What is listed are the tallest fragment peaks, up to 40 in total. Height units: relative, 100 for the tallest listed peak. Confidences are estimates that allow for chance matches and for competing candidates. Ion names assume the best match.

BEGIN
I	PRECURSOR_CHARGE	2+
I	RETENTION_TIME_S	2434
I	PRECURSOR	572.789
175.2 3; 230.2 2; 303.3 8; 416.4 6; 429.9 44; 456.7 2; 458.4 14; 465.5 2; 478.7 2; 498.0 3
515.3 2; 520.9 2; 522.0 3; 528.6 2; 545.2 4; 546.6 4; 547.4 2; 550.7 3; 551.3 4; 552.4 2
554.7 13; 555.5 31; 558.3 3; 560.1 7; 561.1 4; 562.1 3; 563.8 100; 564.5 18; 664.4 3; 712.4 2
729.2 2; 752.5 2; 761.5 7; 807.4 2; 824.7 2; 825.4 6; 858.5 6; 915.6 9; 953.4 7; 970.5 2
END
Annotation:
175.2	y1
303.3	y2
416.4	y3
664.4	y5
761.5	y6
858.5	y7
429.9	y7++
915.6	y8
458.4	y8++
230.2	b2
970.5	b9
712.4	b7-NH3
825.4	b8-NH3
563.8	prec-H2O++
Matches: {"DNGPPTFIQR": 0.99}
Modifications: none | Theoretical neutral mass: 1143.5673 Da | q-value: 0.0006 | Source protein: Protocadherin Fat 4 (CGI_10011029, K1QB61) | Protein positions: 4049-4058 | Protein's organism: Magallana gigas | Order not fixed by the main ion series: D1-N2, T6-F7

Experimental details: The sample was sourced from Magallana gigas. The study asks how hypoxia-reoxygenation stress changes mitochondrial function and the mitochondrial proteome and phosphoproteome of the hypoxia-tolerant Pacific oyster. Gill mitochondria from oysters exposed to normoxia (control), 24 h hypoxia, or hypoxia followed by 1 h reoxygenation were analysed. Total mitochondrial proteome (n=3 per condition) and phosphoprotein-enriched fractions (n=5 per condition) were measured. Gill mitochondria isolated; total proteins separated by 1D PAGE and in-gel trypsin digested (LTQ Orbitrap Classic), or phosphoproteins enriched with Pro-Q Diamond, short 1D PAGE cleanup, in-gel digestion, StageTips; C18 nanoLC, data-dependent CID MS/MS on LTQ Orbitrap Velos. The sample: material: gill mitochondria. Digestion: trypsin. Fragmentation was carried out by CID. Fragments were measured at unit resolution, so match them within 0.5 m/z.